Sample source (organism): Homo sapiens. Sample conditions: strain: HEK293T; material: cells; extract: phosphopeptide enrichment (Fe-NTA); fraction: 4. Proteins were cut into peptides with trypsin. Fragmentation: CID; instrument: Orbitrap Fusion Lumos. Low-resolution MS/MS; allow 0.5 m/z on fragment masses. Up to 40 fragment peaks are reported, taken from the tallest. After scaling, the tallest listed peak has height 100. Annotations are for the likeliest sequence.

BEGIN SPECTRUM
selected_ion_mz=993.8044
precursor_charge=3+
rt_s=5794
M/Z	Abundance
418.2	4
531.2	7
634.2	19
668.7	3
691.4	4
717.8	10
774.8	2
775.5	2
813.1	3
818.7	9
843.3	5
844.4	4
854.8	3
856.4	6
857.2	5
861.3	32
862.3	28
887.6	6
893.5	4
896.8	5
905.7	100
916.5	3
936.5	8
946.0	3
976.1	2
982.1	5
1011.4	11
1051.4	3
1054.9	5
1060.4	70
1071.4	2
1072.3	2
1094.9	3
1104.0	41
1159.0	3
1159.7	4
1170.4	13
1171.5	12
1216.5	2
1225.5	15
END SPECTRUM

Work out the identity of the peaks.
b3 418.2 | b4 531.2 | y9^2 634.2 | y4 691.4 | y10^2 717.8 | y13-H3PO4^2 813.1 | y12^2 818.7 | b7-H2O 843.3 | y14-H3PO4^2 856.4 | b7 861.3 | b16^2 or y14^2 905.7 | y6 916.5 | y16^2 1011.4 | y17^2 1060.4 | b9 1071.4 | y18^2 1104.0 | b10 1170.4 | b10 13C 1171.5 | y20^2 1225.5

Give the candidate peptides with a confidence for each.
1) (ac)-MEDLDQSPLVSSSDS(ph)PPRPQPAFK(tmt) - fairly confident, 90%

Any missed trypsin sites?
No site was missed.

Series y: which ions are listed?
y4, y6, y9, y10, y12, y16, y17, y18 and y20.